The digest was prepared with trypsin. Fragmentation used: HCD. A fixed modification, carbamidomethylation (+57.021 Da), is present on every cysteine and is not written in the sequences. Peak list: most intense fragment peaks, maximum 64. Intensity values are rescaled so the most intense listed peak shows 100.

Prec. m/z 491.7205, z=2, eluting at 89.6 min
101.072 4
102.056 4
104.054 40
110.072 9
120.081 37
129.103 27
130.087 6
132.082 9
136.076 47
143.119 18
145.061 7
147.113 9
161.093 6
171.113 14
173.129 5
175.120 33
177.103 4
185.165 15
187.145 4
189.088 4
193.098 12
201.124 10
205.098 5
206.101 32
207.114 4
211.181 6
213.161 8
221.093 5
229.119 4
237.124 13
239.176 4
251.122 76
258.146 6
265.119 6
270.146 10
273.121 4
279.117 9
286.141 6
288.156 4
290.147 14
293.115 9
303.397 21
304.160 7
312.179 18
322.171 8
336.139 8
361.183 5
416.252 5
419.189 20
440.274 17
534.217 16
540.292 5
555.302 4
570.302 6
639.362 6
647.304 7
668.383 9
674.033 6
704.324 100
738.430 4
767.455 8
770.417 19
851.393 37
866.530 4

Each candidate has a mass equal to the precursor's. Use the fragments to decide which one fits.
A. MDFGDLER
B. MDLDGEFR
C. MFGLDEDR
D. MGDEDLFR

Choice C (MFGLDEDR). In terms of matched b and y ions, the counts are 3 for A, 2 for B, 9 for C and 2 for D.

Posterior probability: 99%
Peak labels:
* 175.120 = y1
* 290.147 = y2
* 419.189 = y3
* 534.217 = y4
* 647.304 = y5
* 704.324 = y6
* 851.393 = y7
* 279.117 = b2
* 336.139 = b3
* 273.121 = y2-NH3
* 251.122 = a2
* 143.119 = int. GL-CO
* 171.113 = int. GL
* 177.103 = int. FG-CO
* 201.124 = int. LD-CO
* 205.098 = int. FG
* 229.119 = int. LD
* 286.141 = int. GLD
* 102.056 = imm(E)
* 104.054 = imm(M)
* 120.081 = imm(F)